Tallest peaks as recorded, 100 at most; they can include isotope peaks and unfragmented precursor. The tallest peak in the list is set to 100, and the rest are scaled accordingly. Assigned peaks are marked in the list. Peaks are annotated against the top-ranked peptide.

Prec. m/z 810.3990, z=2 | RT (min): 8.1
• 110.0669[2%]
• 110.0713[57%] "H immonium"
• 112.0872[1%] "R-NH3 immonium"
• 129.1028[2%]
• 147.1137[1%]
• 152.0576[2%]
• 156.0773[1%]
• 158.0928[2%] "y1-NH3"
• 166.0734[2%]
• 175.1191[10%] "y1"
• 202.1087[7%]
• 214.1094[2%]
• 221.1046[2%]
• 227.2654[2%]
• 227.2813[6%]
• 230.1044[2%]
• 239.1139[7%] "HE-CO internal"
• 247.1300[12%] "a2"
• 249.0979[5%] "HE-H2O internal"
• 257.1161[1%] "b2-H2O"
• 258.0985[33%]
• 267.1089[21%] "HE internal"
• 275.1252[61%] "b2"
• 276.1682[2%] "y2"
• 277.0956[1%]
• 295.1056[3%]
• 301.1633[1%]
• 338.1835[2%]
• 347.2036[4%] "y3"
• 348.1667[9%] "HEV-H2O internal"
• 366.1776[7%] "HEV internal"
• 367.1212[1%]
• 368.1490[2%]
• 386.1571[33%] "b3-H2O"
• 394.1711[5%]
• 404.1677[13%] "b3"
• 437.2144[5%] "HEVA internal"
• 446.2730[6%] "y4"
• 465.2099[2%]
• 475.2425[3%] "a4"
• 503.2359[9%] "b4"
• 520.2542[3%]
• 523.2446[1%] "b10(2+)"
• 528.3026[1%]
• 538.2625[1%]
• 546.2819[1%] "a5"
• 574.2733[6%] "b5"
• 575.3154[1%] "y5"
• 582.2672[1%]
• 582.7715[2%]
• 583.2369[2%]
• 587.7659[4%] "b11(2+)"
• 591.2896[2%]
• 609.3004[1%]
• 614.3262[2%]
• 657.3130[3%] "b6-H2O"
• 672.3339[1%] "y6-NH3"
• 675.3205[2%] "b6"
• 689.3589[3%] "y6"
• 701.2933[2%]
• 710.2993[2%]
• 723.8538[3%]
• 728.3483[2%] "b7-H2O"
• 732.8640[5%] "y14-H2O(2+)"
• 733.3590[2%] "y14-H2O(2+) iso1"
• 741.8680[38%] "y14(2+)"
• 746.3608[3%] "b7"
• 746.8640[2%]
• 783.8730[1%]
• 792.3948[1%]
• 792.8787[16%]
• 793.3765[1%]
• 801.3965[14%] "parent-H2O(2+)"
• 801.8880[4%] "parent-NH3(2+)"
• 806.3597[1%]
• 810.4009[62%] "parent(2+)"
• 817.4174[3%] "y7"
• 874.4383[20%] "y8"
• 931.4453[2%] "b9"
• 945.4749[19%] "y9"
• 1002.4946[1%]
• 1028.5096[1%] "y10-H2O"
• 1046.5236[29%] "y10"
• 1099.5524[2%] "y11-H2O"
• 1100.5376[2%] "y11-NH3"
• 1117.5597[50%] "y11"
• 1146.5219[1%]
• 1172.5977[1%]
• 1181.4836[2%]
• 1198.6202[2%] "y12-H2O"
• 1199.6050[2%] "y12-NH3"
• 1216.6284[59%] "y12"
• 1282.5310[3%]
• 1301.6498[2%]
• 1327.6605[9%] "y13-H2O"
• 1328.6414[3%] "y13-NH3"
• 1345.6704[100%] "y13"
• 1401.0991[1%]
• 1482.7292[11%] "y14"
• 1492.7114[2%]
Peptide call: HHEVATAGQNEVATR (confidence 99%)
Mods: none
Elemental formula: C66H106N24O24
Precursor error: +1.4 ppm
Backbone bonds with an ion: 14 of 14
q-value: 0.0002
Neutral mass: 1618.783 Da
Specificity: one end was not made by the enzyme
Stretches of unproven order: none

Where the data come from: The sample was digested using trypsin. Fragmentation technique: HCD.